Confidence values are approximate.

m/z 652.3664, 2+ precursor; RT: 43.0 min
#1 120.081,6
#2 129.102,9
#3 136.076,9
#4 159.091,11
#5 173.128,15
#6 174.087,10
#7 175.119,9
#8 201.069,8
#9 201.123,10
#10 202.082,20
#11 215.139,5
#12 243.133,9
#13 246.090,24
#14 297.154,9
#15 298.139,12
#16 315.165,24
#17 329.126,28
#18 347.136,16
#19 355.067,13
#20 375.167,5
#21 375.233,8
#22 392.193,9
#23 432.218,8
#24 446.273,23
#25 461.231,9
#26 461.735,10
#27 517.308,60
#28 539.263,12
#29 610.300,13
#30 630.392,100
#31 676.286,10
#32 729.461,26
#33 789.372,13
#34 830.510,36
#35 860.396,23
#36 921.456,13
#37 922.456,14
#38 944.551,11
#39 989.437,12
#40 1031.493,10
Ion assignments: 175.119 = y1, 375.233 = y3, 446.273 = y4, 517.308 = y5, 630.392 = y6, 729.461 = y7, 830.510 = y8, 944.551 = y9, 173.128 = int TV-CO, 201.123 = int TV, 246.090 = int MN, 297.154 = int NTV-H2O, 315.165 = int NTV, 329.126 = int MNT-H2O, 347.136 = int MNT
Call: [+43.0058]-GKMNTVIAALSR (very likely)
PTMs: carbamylation on the N-terminus
Theoretical neutral mass: 1302.7078 Da
Precursor mass error: +8.0 ppm
Matched intensity: 59%
Bonds covered: 8 of 11
Species: Homo sapiens
Precursor neutral mass: 1302.718 Da

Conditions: The sample material stems from Homo sapiens. Enzymatic digestion was performed using trypsin. Peptide fragmentation: HCD.